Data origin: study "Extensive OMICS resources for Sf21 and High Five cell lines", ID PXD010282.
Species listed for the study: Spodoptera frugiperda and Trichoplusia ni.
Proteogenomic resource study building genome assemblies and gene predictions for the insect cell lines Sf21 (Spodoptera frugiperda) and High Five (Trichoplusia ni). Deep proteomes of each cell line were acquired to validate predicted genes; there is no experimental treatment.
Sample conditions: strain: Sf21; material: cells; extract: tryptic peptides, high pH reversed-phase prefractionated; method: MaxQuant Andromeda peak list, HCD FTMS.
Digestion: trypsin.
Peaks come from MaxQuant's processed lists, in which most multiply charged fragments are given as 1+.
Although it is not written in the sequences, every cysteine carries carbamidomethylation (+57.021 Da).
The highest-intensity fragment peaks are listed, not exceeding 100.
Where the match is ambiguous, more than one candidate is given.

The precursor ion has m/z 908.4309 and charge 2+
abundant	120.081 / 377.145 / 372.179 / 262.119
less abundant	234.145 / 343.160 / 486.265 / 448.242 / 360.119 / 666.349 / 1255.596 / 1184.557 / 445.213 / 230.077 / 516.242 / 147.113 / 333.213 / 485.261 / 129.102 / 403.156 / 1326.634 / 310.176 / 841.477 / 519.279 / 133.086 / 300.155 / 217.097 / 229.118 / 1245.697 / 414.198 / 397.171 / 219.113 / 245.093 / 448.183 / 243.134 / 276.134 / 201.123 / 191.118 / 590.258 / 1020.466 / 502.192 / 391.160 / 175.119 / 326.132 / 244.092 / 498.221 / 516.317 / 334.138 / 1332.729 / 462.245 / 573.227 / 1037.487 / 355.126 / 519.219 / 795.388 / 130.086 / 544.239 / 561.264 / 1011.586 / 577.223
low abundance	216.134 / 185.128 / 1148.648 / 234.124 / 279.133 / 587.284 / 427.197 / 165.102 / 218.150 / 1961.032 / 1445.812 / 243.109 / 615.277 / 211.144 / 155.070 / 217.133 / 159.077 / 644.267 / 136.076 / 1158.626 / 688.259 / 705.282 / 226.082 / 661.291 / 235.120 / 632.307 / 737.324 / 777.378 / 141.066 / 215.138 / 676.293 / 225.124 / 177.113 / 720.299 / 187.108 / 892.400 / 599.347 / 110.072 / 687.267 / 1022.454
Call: FNDLAAFQNEFADVSK
Posterior probability: 0.99
Other possibilities: none
Calculated monoisotopic mass: 1814.8475 Da
Precursor neutral mass: 1814.847 Da
Order not shown by the fragments: F1-N2, Q8-N9
Ions assigned: 120.081 Imm-F, 377.145 b3, 262.119 b2, 234.145 y2, 343.160 internal NDL, 448.242 y4, 360.119 b3-17, 666.349 y6, 1255.596 y11, 1184.557 y10, 230.077 internal ND, 147.113 y1, 333.213 y3, 129.102 y1-18, 1326.634 y12, 519.279 y5, 300.155 internal DLA, 229.118 internal DL, 414.198 internal NDLA, 219.113 internal AF, 245.093 b2-17, 276.134 internal FQ, 201.123 internal DL-28, 191.118 internal AF-28, 1020.466 y9-17, 391.160 internal NEF, 244.092 internal NE, 334.138 internal FAD, 1037.487 y9, 519.219 internal FQNE, 795.388 y7, 130.086 y1-17, 544.239 b5-17, 561.264 b5, 216.134 y2-18, 185.128 internal LA, 234.124 a2, 243.109 internal QN, 615.277 b6-17, 226.082 internal NE-18, 632.307 b6, 777.378 y7-18, 187.108 internal VS, 892.400 y8-17